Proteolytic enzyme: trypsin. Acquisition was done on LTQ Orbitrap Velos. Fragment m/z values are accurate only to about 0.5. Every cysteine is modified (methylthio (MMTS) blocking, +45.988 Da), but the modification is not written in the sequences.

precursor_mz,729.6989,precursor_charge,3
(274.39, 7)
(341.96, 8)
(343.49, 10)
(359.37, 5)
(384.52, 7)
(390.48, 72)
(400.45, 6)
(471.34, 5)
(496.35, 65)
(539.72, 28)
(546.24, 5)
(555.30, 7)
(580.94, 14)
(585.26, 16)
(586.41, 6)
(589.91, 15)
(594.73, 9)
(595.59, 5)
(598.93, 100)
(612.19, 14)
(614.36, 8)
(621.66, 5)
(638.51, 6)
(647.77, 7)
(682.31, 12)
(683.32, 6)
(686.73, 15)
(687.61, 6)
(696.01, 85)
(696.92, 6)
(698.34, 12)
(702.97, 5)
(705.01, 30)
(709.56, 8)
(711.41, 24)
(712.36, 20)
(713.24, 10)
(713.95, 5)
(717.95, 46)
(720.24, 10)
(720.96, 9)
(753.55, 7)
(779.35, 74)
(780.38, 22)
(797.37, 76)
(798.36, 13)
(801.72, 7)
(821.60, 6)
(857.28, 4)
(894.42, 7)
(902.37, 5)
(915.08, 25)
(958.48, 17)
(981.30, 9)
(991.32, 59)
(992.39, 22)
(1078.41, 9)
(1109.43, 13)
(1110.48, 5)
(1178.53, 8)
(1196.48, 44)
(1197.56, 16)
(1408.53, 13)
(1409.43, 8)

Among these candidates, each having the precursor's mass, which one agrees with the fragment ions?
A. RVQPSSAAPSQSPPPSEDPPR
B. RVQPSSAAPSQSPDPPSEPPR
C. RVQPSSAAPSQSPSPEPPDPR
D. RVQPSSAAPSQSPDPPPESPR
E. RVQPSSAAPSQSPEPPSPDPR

D, RVQPSSAAPSQSPDPPPESPR. Matched ions (b and y): 16 for A, 25 for B, 17 for C, 27 for D and 17 for E.

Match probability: 99%
Ions assigned:
598.93,b12 2+
696.01,y13 2+
797.37,b8
779.35,y7
496.35,y9 2+
991.32,y9
1196.48,b12
705.01,b14 2+
539.72,y10 2+
915.08,b18 2+
780.38,y7 M+1
992.39,y9 M+1
958.48,b19 2+
585.26,y5
1197.56,b12 M+1
589.91,b12-H2O 2+
686.73,y13-H2O 2+
798.36,b8 M+1
1109.43,b11
1408.53,b14
698.34,a7
682.31,y6
594.73,y11-H2O 2+
1078.41,y10
981.30,b10
1178.53,b12-H2O
1409.43,b14 M+1
555.30,b11 2+
753.55,b15 2+
683.32,y6 M+1
586.41,y5 M+1
1110.48,b11 M+1
546.24,b11-H2O 2+
902.37,y18 2+